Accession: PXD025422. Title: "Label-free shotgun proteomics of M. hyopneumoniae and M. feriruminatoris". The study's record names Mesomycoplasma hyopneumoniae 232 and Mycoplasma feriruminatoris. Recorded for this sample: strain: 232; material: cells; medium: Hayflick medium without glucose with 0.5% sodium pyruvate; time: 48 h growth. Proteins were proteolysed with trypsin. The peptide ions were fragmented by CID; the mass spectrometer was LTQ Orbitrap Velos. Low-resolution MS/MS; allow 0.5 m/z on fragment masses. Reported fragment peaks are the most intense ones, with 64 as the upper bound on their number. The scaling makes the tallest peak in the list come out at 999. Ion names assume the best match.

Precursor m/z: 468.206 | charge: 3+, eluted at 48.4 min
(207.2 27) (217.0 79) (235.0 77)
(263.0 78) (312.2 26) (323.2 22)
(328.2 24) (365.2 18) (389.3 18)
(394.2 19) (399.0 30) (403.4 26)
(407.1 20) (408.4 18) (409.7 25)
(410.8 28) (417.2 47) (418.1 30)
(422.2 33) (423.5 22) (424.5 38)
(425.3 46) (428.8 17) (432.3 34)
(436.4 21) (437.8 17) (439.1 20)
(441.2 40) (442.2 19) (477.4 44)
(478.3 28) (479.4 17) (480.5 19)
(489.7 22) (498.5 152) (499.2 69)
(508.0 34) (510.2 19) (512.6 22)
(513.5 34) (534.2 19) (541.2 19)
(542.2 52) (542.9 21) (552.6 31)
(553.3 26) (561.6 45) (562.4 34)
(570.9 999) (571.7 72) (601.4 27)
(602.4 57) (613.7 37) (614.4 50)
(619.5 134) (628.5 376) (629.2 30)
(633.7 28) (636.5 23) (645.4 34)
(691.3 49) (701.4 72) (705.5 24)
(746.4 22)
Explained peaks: [(263.0, "b2"), (312.2, "y2"), (441.2, "y3"), (498.5, "y4 or y8^2"), (570.9, "y10^2"), (619.5, "y11-H2O^2"), (628.5, "y11^2"), (645.4, "y5"), (746.4, "y6")]
Peptide: FDGSYSTFGEHR, probability 0.99
Modified residues: none; Calculated monoisotopic mass: 1401.5949 Da; Backbone bonds with an ion: 6 of 11; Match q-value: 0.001; Protein match: Alpha-2-macroglobulin (A2M, Q7SIH1); Location: 1058-1069; Species: Bos taurus; Cleavage: one end was not made by the enzyme